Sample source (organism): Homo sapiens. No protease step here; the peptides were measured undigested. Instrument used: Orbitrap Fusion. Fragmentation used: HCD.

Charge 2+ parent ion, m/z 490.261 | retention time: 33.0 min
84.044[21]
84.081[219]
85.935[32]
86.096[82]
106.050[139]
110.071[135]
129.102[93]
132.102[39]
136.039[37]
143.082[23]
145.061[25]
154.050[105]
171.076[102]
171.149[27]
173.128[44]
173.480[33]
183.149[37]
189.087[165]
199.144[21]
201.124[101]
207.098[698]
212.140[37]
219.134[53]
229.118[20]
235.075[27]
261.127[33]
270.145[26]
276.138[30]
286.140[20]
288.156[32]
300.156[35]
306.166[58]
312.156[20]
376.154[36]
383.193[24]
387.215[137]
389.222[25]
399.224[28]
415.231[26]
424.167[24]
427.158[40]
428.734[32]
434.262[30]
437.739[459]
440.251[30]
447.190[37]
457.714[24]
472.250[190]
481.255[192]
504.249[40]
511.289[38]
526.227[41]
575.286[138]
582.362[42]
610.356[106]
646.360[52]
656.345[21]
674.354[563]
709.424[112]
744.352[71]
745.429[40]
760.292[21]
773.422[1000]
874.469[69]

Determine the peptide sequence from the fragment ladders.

Precursor m/z 490.261 at 2+ works out to 978.507 Da neutral mass.

y series, C-terminal residue first, counted from water plus a proton (19.018):
y1 106.050: +87.032 = S
y2 207.098: +101.048 = T
y3 306.166: +99.068 = V
From the last y ion up to MH+: 673.35 = a gap of unknown composition

We read the b series from the N-terminus, starting from a proton (1.007):
b2 276.138: +275.131 = perhaps F + Q, or K + M(+15.99) (order unknown)
b3 389.222: +113.084 = L/I
b4 504.249: +115.027 = D
b5 575.286: +71.037 = A
b6 674.354: +99.068 = V
b7 773.422: +99.068 = V
b8 874.469: +101.047 = T
Subtracting water and the last b ion from MH+: 87.04 = S

Together the steps give [gap 275.131]LDAVVTS, with each open stretch written as its mass. Leu and Ile weigh the same, so both are written L.

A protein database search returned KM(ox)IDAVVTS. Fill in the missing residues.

KM(ox) accounts for the 275.131 gap (calc. 275.130).
Its calculated mass is 978.506 Da, and the precursor gives 978.507.

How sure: almost certain
Peak annotations: 773.422 b7; 207.098 y2; 674.354 b6; 437.739 b8++; 84.081 imm(K-NH3); 481.255 precursor-H2O++; 189.087 y2-H2O; 106.050 y1; 575.286 b5; 387.215 b7++; 709.424 b7-CH4SO; 610.356 b6-CH4SO; 201.124 VT internal; 86.096 imm(L/I); 874.469 b8; 306.166 y3; 646.360 a6; 173.128 VT-CO internal; 745.429 a7; 504.249 b4; 511.289 b5-CH4SO; 447.190 M(ox)IDA internal; 212.140 b2-CH4SO; 376.154 M(ox)ID internal; 300.156 IDA internal; 261.127 M(ox)I internal; 428.734 b8-H2O++; 288.156 y3-H2O; 440.251 b4-CH4SO; 276.138 b2; 399.224 IDAV internal; 171.149 VV-CO internal; 389.222 b3; 656.345 b6-H2O; 199.144 VV internal; 229.118 ID internal; 286.140 DAV internal